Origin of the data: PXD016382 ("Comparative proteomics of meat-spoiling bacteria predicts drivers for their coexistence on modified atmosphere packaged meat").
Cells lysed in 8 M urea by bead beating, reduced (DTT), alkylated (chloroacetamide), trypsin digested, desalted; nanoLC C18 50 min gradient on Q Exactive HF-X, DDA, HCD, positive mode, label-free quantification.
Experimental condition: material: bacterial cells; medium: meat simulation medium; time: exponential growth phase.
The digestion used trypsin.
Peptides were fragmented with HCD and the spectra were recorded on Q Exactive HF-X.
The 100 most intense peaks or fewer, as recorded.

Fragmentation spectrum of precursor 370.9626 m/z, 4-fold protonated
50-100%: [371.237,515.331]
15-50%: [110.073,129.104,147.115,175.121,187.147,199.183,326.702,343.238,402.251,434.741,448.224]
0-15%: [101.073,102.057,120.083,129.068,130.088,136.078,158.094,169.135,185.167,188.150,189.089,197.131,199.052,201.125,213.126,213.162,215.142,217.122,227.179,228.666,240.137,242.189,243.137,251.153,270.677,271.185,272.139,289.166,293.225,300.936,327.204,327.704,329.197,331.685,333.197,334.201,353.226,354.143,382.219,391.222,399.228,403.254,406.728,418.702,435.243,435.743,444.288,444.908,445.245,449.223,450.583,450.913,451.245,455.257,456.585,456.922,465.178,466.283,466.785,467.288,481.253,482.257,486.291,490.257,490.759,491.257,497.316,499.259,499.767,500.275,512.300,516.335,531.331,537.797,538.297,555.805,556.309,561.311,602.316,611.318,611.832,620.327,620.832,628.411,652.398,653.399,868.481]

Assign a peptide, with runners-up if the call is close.
LKELESEHLINR [99%]

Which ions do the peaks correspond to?
imm(E) at 102.057 | imm(H) at 110.073 | y(1)-17 at 158.094 | y(1) at 175.121 | b(2) at 242.189 | y(2)-17 at 272.139 | y(2) at 289.166 | y(5)^2+ at 326.702 | y(5)^2+ iso1 at 327.204 | y(5)^2+ iso2 at 327.704 | a(3) at 343.238 | b(3)-18 at 353.226 | internal SEH at 354.143 | internal KEL at 371.237 | y(6)-18^2+ at 382.219 | y(6)^2+ at 391.222 | y(3) at 402.251 | y(3) iso1 at 403.254 | y(7)^2+ at 434.741 | y(7)^2+ iso1 at 435.243 | y(7)^2+ iso2 at 435.743 | y(11)^3+ at 456.585 | y(11)^3+ iso1 at 456.922 | y(8)-18^2+ at 490.257 | y(8)-18^2+ iso1 at 490.759 | y(8)-18^2+ iso2 at 491.257 | y(8)^2+ at 499.259 | internal KELE at 500.275 | y(9)^2+ at 555.805 | y(9)^2+ iso1 at 556.309 | y(10)-18^2+ at 611.318 | y(10)^2+ at 620.327 | y(10)^2+ iso1 at 620.832 | y(5) at 652.398 | y(5) iso1 at 653.399 | y(7) at 868.481

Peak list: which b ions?
b2.

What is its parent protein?
Transcriptional regulator, HxlR family (C122C_0953, A0A9Q3SZ81, Leuconostoc gasicomitatum), residues 62 to 73.